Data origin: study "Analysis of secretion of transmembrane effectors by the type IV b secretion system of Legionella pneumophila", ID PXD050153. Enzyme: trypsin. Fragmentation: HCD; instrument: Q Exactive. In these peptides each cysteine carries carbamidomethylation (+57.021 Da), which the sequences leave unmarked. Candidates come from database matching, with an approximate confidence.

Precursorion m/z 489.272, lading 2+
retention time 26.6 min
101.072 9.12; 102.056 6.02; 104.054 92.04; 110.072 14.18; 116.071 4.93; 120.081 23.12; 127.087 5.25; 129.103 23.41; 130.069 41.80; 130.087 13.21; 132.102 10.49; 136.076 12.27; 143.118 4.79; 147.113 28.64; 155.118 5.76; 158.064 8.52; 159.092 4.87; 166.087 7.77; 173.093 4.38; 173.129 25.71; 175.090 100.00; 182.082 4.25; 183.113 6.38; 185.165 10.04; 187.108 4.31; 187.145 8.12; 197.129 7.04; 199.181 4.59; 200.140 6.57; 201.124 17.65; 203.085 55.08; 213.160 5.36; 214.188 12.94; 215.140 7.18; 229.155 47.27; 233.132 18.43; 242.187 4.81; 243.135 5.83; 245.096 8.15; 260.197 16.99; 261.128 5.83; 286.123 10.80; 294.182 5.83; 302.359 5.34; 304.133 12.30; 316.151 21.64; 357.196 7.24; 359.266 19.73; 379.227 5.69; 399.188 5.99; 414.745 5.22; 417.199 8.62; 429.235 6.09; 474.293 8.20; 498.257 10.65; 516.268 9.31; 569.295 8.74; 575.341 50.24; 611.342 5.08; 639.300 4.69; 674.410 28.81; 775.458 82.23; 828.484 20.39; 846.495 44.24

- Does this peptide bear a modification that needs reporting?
  None to report.

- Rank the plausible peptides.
  MATVTDVLK
Estimated probability: 99%

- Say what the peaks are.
  147.11 is y1+, 260.20 is y2+, 359.27 is y3+, 474.29 is y4+, 575.34 is y5+, 674.41 is y6+, 775.46 is y7+, 846.50 is y8+, 203.09 is b2+, 304.13 is b3+, 129.10 is y1-H2O+, 130.09 is y1-NH3+, 242.19 is y2-H2O+, 379.23 is y7-H2O++, 828.48 is y8-H2O+, 414.75 is y8-H2O++, 286.12 is b3-H2O+, 175.09 is a2+, 173.09 is int AT, 173.13 is int TV-CO, 183.11 is int TV-H2O, 185.17 is int VL-CO, 201.12 is int TV, 213.16 is int VL, 316.15 is int VTD, 417.20 is int TVTD, 429.24 is int TDVL, 104.05 is immonium M